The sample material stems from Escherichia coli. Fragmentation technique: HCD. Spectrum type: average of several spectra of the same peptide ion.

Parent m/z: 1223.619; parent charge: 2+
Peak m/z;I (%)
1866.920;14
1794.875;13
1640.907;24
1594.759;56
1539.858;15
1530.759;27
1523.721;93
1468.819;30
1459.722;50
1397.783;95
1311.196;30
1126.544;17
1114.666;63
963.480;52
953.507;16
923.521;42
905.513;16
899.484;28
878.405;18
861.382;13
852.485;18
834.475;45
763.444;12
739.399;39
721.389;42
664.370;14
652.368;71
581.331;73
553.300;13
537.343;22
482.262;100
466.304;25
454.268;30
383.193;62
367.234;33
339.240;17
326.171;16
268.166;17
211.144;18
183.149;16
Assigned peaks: 963.480 = y(8), 1126.544 = y(9), 1523.721 = y(12), 1594.759 = y(13), 1794.875 = y(15), 326.171 = b(3), 383.193 = b(4), 482.262 = b(5), 581.331 = b(6), 652.368 = b(7), 739.399 = b(8), 852.485 = b(9), 923.521 = b(10), 899.484 = y(8)-CH4SO, 1459.722 = y(12)-CH4SO, 1530.759 = y(13)-CH4SO, 721.389 = b(8)-H2O, 834.475 = b(9)-H2O, 905.513 = b(10)-H2O, 454.268 = a(5), 183.149 = internal-PL-CO, 211.144 = internal-PL, 268.166 = internal-PLG, 367.234 = internal-PLGV, 466.304 = internal-PLGVV, 537.343 = internal-PLGVVA
Candidate peptides: {"DPLGVVASIAPWNYPLMM[+15.9949]AAWK": "50%", "DPLGVVASIAPWNYPLM[+15.9949]MAAWK": "40%"}
Localization is not certain.